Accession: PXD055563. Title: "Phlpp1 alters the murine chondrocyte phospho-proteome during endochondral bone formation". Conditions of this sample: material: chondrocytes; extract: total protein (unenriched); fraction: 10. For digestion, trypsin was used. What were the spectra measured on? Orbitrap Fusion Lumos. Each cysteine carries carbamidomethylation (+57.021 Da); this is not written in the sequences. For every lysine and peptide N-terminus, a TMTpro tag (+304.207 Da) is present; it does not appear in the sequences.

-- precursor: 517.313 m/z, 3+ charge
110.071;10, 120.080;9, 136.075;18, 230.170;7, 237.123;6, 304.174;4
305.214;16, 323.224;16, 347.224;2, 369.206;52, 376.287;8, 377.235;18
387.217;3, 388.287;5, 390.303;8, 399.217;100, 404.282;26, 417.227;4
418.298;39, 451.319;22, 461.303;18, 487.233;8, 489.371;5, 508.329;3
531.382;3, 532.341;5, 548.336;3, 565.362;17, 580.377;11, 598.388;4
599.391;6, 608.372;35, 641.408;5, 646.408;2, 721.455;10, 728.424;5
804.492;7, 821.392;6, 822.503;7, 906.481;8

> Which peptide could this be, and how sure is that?
1. VGFITYNK	99%

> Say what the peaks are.
b3+ at 608.372, b1+ at 404.282, y1+ at 451.319, immonium Y at 136.075, b2+ at 461.303, y2+ at 565.362, tag ion at 305.214, a3+ at 580.377, b4+ at 721.455, immonium F at 120.080, a1+ at 376.287, b5+ at 822.503, b5-H2O+ at 804.492, y3+ at 728.424, y2-NH3+ at 548.336

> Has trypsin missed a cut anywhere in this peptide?
Zero missed sites.

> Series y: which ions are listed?
y1, y2 and y3.

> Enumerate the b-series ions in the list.
b1, b2, b3, b4 and b5.